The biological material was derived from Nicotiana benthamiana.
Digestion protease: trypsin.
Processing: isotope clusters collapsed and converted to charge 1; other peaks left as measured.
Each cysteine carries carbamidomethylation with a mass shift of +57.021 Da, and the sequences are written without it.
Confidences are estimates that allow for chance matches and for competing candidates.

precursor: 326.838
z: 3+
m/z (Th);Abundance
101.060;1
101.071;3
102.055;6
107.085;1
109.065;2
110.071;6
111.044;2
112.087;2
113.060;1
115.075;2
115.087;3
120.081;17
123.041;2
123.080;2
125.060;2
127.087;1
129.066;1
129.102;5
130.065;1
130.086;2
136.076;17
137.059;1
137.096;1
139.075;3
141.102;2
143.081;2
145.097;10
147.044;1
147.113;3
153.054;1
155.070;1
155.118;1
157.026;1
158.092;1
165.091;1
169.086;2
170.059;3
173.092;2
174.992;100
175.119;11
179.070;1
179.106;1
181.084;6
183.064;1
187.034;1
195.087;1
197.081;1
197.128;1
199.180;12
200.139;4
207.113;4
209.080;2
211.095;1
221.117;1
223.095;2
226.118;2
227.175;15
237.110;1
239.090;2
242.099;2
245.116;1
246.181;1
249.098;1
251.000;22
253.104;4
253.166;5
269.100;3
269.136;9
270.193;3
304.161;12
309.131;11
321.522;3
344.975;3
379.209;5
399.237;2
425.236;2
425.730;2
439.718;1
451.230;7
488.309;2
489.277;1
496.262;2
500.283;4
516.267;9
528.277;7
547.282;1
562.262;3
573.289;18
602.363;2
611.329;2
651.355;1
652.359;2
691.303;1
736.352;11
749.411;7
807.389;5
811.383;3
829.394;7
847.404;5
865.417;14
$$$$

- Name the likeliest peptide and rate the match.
  LREEFER
Match probability: 99%

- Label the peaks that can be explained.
  120.081 = immonium F; 865.417 = y(6); 304.161 = y(2); 175.119 = y(1); 451.230 = y(3); 528.277 = b(4); 102.055 = immonium E; 253.166 = b(2)-NH3; 847.404 = y(6)-H2O; 500.283 = a(4); 270.193 = b(2); 562.262 = y(4)-H2O; 112.087 = immonium R-NH3; 226.118 = y(3)++; 399.237 = b(3); 237.110 = y(5)+++; 158.092 = y(1)-NH3; 127.087 = b(2)-NH3++; 691.303 = y(5)-H2O